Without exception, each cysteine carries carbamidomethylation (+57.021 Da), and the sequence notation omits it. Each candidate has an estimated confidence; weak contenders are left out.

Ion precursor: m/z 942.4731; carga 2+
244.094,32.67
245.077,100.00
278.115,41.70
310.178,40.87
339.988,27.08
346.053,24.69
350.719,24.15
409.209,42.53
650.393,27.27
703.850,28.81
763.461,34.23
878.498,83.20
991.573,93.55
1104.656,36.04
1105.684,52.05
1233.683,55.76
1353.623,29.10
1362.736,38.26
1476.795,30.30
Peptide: DEYNEEIIDLLNLYK
Match confidence: 99%
Precursor mass error: +6.2 ppm; Matched intensity: 66%; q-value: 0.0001; Measured neutral mass: 1882.932 Da; Order not fixed by the main ion series: D1-E2, L11-L13, Y14-K15
Peak assignments: 244.094 (NE internal), 245.077 (b2), 278.115 (YN internal), 310.178 (y2), 650.393 (y5), 763.461 (y6), 878.498 (y7), 991.573 (y8), 1104.656 (y9), 1362.736 (y11), 1476.795 (y12)

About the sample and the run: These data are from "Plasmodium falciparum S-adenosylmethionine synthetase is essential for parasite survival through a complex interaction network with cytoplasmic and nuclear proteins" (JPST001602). Sample details: organism: Plasmodium falciparum; strain: NF54; extract: streptavidin pull-down of biotinylated proteins; method: nanoLC-MS/MS Orbitrap Exploris 480 DDA positive mode. Digest: trypsin. Peptides were fragmented with HCD.